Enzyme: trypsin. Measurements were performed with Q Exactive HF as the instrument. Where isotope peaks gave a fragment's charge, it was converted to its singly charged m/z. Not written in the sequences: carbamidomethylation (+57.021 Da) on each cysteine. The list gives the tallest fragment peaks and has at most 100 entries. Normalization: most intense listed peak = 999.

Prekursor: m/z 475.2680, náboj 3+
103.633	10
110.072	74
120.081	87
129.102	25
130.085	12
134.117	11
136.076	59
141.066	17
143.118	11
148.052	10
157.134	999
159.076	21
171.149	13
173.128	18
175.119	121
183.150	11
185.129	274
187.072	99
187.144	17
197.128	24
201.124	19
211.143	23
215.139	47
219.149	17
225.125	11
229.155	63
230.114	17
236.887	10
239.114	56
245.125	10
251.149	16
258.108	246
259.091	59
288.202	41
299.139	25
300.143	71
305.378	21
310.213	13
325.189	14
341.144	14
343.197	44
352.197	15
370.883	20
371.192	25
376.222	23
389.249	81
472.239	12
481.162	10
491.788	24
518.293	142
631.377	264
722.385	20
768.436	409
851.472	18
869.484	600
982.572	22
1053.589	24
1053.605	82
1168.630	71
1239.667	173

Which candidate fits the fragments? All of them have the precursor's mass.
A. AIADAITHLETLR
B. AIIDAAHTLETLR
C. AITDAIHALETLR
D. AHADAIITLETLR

AIADAITHLETLR, choice A. Ion matches (b and y): 14 for A, 8 for B, 9 for C and 5 for D.

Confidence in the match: 99%
Matched peaks:
m/z 110.072: immonium H
m/z 157.134: a2
m/z 159.076: int. AD-CO
m/z 175.119: y1
m/z 185.129: b2
m/z 187.072: int. AD
m/z 187.144: int. IT-CO
m/z 197.128: int. IT-H2O
m/z 215.139: int. IT
m/z 239.114: int. TH
m/z 251.149: int. HL
m/z 258.108: int. ADA
m/z 288.202: y2
m/z 343.197: a4
m/z 352.197: int. ITH
m/z 371.192: b4
m/z 389.249: y3
m/z 491.788: y8++
m/z 518.293: y4
m/z 631.377: y5
m/z 768.436: y6
m/z 851.472: y7-H2O
m/z 869.484: y7
m/z 982.572: y8
m/z 1053.605: y9
m/z 1168.630: y10
m/z 1239.667: y11